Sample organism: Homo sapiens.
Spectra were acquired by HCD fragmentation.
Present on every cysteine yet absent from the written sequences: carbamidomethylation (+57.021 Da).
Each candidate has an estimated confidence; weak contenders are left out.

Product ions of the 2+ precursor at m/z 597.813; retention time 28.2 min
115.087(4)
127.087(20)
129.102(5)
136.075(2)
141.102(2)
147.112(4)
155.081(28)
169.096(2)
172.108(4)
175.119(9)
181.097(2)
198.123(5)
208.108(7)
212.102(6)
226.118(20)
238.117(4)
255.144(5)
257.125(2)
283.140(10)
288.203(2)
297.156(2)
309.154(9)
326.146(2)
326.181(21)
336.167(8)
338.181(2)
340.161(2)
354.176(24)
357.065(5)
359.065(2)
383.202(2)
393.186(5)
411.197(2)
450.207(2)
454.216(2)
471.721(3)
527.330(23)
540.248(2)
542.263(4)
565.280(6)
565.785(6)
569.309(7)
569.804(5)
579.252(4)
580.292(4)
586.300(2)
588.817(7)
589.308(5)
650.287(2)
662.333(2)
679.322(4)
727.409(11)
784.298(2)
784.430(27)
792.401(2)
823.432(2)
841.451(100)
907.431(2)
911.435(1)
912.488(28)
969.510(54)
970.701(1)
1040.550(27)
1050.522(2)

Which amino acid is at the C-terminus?
R = arginine.

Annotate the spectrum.
175.119: y1+, 288.203: y2+, 527.330: y5+, 727.409: y7+, 784.430: y8+, 841.451: y9+, 912.488: y10+, 969.510: y11+, 1040.550: y12+, 569.309: y13++, 155.081: b2+, 226.118: b3+, 283.140: b4+, 354.176: b5+, 411.197: b6+, 907.431: b12+, 208.108: b3-H2O+, 336.167: b5-H2O+, 393.186: b6-H2O+, 450.207: b7-H2O+, 579.252: b8-H2O+, 650.287: b9-H2O+, 127.087: a2+, 198.123: a3+, 255.144: a4+, 326.181: a5+, 383.202: a6+, 141.102: internal-PA-CO, 169.096: internal-PA, 257.125: internal-AGAG, 297.156: internal-PAGA

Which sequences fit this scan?
GPAGAGGEAPAALR - confident

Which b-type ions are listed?
b2, b3, b4, b5, b6 and b12.

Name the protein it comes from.
Exosome complex component MTR3 (EXOSC6, Q5RKV6), residues 80 to 93.